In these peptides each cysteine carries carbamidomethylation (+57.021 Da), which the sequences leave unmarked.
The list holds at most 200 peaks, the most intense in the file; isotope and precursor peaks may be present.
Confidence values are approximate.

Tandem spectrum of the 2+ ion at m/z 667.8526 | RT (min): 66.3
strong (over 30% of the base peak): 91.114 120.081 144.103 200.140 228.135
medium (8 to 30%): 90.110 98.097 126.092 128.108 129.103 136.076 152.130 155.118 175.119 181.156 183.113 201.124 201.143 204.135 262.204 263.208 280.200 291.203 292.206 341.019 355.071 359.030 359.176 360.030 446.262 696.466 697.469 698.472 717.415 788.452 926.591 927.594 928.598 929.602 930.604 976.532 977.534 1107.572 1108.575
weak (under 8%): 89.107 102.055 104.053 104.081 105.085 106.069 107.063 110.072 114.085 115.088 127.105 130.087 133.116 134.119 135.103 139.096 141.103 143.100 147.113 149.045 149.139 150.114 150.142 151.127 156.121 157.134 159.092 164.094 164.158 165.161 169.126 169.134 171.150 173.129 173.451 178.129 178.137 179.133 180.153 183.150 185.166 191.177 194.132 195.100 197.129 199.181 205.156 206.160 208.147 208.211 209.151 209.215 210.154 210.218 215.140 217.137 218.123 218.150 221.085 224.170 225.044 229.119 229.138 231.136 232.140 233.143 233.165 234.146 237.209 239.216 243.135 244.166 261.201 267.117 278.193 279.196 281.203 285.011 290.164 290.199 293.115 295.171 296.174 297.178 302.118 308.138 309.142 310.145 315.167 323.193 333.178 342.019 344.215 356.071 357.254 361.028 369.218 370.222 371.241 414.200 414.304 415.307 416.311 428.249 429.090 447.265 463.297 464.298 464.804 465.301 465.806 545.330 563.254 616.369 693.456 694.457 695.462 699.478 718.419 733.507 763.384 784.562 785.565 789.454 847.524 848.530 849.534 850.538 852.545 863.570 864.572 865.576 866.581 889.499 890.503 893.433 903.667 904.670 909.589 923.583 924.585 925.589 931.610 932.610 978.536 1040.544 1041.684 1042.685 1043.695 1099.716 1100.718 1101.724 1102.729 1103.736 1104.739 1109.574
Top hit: NIMSTATAVLEGK, 99%
Theoretical neutral mass: 1333.6912 Da
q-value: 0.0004
Peak assignments: 147.113 (y1) | 204.135 (y2) | 333.178 (y3) | 446.262 (y4) | 545.330 (y5) | 616.369 (y6) | 717.415 (y7) | 788.452 (y8) | 889.499 (y9) | 976.532 (y10) | 1107.572 (y11) | 228.135 (b2) | 359.176 (b3) | 129.103 (y1-H2O) | 130.087 (y1-NH3) | 315.167 (y3-H2O) | 428.249 (y4-H2O) | 200.140 (a2) | 102.055 (immonium E) | 104.053 (immonium M) | 201.143 (a2 isotope) | 229.138 (b2 isotope) | 447.265 (y4 isotope) | 718.419 (y7 isotope) | 789.454 (y8 isotope) | 890.503 (y9 isotope) | 977.534 (y10 isotope) | 978.536 (y10 2nd isotope) | 1108.575 (y11 isotope) | 1109.574 (y11 2nd isotope)

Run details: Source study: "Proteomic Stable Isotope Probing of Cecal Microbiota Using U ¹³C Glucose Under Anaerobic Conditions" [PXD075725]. Sample details: organism: mouse cecal microbiota; treatment: 100% U-13C glucose labelling; medium: deoxygenated M9 medium with 0.3 g/L sodium thioglycolate; setting: anaerobic incubation. Peptides were produced with trypsin as the protease. The measurements used Orbitrap Fusion Lumos as the mass spectrometer and HCD for fragmentation.